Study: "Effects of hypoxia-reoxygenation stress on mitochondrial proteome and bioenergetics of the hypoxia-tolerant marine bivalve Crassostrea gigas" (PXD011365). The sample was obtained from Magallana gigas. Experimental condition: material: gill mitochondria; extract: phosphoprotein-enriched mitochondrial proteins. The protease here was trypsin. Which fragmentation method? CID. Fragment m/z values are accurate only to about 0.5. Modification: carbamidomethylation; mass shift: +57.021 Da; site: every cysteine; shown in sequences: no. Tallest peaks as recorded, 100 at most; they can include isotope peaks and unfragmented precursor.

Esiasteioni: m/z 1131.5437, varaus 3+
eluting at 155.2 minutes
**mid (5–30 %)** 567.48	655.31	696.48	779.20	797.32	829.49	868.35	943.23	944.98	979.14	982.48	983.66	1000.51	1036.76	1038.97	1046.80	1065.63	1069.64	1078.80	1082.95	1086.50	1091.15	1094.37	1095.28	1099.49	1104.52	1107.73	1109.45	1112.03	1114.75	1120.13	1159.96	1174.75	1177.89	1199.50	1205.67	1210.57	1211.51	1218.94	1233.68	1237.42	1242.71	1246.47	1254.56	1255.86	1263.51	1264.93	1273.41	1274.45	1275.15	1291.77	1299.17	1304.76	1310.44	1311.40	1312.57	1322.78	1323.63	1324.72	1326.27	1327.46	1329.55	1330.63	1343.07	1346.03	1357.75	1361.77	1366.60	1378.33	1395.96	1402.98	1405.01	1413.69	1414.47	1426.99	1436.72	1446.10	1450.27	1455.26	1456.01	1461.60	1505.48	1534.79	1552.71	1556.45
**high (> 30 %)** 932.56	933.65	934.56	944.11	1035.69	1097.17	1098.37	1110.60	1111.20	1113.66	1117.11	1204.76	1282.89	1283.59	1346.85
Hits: {"AIIDLESSPNTDNNAMQALALLDNATEEFGSK": "fairly high, 90%"}
Modifications: none
Chemical formula: C143H230N38O55S
Matched intensity: 20%
Bond coverage: 11 of 31
Precursor neutral mass: 3391.609 Da
Peak identities:
  655.31 b6
  696.48 y6
  797.32 y7
  829.49 b8
  868.35 y8
  982.48 y9
  983.66 y9 13C
  1035.69 b20(2+)
  1097.17 y10
  1098.37 y10 13C
  1210.57 y11
  1211.51 y11 13C
  1282.89 y24(2+)
  1326.27 y25(2+)
  1413.69 b27(2+)